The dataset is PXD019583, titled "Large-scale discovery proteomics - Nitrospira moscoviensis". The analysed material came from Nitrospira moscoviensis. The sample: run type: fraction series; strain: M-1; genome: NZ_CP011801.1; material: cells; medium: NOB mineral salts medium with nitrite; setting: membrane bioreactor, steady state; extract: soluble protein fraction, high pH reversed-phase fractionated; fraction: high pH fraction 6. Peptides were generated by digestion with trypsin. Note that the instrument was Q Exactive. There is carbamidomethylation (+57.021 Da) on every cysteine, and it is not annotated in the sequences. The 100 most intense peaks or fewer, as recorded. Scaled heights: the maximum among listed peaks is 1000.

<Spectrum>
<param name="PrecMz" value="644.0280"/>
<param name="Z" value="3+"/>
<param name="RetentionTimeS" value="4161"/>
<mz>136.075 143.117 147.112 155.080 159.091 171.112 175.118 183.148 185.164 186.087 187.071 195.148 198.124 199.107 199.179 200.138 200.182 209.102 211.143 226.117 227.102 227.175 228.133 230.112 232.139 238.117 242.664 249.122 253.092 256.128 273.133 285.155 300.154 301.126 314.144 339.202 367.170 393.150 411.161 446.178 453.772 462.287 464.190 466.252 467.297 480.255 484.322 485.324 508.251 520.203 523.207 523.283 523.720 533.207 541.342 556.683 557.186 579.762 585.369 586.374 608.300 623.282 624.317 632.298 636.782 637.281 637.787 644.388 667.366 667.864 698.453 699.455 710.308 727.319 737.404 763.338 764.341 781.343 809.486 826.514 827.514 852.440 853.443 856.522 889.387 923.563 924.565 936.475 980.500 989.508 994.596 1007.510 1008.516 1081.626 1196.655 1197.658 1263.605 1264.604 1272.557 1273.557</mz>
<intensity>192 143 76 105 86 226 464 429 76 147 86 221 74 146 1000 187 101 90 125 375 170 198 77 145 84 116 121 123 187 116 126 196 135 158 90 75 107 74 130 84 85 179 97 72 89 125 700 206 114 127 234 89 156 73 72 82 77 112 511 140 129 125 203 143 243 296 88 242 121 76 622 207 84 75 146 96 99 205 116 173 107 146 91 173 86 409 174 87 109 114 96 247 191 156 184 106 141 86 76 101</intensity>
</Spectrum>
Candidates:
* LIGELAHDSAPQLTPLVR, 99%
Formula: C86H144N24O26
Precursor error: -3.2 ppm
Cleavages seen: 11 of 17
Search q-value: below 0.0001
What each peak is: 175.118 (y1 +R), 484.322 (y4 +PLV), 242.664 (y4^2), 585.369 (y5 +T), 698.453 (y6 +L), 826.514 (y7 +Q), 923.563 (y8 +P), 462.287 (y8^2), 994.596 (y9 +A), 1081.626 (y10 +S), 1196.655 (y11 +D), 667.366 (y12^2 +H), 227.175 (b2 +LI), 936.475 (b9), 1007.510 (b10 +A), 467.297 (y4-17), 809.486 (y7-17), 453.772 (y8-17^2), 989.508 (b10-18), 608.300 (b12-17^2), 199.179 (a2), 238.117 (internal SAP-18), 256.128 (internal SAP), 300.154 (internal IGE), 339.202 (internal PQL), 411.161 (internal AHDS), 200.182 (a2 M+1), 485.324 (y4 M+1), 586.374 (y5 M+1), 667.864 (y12^2 M+1), 699.455 (y6 M+1), 827.514 (y7 M+1), 924.565 (y8 M+1), 1008.516 (b10 M+1), 1197.658 (y11 M+1)